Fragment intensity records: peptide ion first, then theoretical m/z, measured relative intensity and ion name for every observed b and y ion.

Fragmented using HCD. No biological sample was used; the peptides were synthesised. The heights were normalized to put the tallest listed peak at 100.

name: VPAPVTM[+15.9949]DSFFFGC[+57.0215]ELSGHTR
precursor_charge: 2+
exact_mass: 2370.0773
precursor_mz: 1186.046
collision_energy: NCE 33
mass_to_charge: [197.1284, 365.2183, 557.2791, 670.3631, 470.2470, 175.1190, 268.1656, 1901.8448, 799.4057, 1016.4578, 276.1666, 464.2867, 413.2256]
rel: [100, 49, 47, 39, 34, 30, 30, 19, 19, 16, 16, 15, 13]
annotation: ["b2+", "b4+", "y5+", "y6+", "y4+", "y1+", "b3+", "b17+", "y7+", "y9+", "y2+", "b5+", "y3+"]

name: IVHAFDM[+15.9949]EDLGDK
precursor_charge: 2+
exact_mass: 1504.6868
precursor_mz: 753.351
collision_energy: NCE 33
mass_to_charge: [350.2187, 647.2744, 432.2453, 1156.4827, 1085.4456, 319.1612, 147.1128, 421.2558, 547.2722, 1074.4561, 1293.5416, 938.3771, 262.1397, 823.3502, 683.3511, 696.8087, 676.3148, 830.3865, 213.1598, 568.3242]
rel: [100, 94, 66, 59, 52, 38, 35, 29, 20, 19, 17, 16, 15, 11, 10, 10, 7, 7, 5, 5]
annotation: ["b3+", "y11++", "y4+", "y10+", "y9+", "y3+", "y1+", "b4+", "y5+", "b9+", "y11+", "y8+", "y2+", "y7+", "b6+", "y12++", "y6+", "b7+", "b2+", "b5+"]

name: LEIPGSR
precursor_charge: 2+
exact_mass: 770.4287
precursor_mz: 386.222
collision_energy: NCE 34
mass_to_charge: [416.2252, 243.1339, 529.3093, 175.1190, 208.6162, 658.3519, 319.1725, 262.1510, 265.1583]
rel: [100, 54, 45, 33, 20, 17, 10, 3, 1]
annotation: ["y4+", "b2+", "y5+", "y1+", "y4++", "y6+", "y3+", "y2+", "y5++"]

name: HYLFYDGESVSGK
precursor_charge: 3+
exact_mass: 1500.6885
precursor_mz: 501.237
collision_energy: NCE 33
mass_to_charge: [291.1663, 147.1128, 561.2820, 301.1295, 477.2667, 414.2136, 663.3308, 204.1343, 778.3577, 390.2347, 606.3093, 724.3453, 941.4211, 471.2142, 896.3937, 239.1370]
rel: [100, 88, 85, 84, 69, 52, 42, 35, 32, 22, 15, 15, 10, 9, 8, 4]
annotation: ["y3+", "y1+", "b4+", "b2+", "y5+", "b3+", "y7+", "y2+", "y8+", "y4+", "y6+", "b5+", "y9+", "y9++", "b7+", "y5++"]

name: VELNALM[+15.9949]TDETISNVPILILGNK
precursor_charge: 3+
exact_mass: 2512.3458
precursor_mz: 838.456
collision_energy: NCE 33
mass_to_charge: [867.5662, 229.1183, 431.2613, 657.4294, 1167.7096, 434.2867, 318.1772, 147.1128, 544.3453, 787.4019, 1080.6776, 261.1557, 1233.5668, 527.2824, 342.2024, 966.6346, 770.5134, 1003.4765, 640.3665]
rel: [100, 28, 22, 21, 18, 18, 17, 15, 11, 9, 7, 7, 7, 7, 5, 5, 5, 5, 4]
annotation: ["y8+", "b2+", "y4+", "y6+", "y11+", "y8++", "y3+", "y1+", "y5+", "b7+", "y10+", "y2+", "b11+", "b5+", "b3+", "y9+", "y7+", "b9+", "b6+"]